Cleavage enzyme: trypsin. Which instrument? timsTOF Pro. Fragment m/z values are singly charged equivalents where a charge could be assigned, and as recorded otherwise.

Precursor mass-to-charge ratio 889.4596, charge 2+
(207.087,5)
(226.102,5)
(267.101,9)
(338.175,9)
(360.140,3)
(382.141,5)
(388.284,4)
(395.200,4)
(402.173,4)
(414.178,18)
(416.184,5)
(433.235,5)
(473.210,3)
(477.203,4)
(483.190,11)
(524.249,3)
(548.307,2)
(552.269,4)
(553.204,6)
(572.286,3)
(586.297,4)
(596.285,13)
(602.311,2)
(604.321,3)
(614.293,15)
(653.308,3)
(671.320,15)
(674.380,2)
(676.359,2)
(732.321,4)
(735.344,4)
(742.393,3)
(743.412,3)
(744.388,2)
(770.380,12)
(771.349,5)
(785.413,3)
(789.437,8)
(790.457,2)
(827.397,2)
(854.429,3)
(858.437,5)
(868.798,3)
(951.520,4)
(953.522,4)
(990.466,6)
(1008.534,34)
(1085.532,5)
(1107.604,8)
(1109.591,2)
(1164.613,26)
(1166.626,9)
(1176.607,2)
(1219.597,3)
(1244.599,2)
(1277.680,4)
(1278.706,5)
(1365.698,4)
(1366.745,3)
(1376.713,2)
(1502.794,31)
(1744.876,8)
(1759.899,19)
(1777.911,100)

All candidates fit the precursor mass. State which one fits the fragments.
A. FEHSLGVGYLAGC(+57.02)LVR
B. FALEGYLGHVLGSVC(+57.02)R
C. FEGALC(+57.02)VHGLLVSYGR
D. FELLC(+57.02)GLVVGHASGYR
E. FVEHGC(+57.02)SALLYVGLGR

Option: A; peptide: FEHSLGVGYLAGC(+57.02)LVR. A count of matched b and y ions gives 13 for A, 0 for B, 1 for C, 1 for D and 0 for E.

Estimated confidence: secure
Peak identities: y5 at 604.32, y8 at 951.52, y9 at 1008.53, y10 at 1107.60, y11 at 1164.61, y12 at 1277.68, b3 at 414.18, b5 at 614.29, b6 at 671.32, b7 at 770.38, b8 at 827.40, b9 at 990.47, b10^2 at 552.27, y14-H2O^2 at 742.39, b4-H2O at 483.19, b5-H2O at 596.29, b6-H2O at 653.31, b10-H2O at 1085.53, a5 at 586.30, parent at 1777.91, internal HSLG at 395.20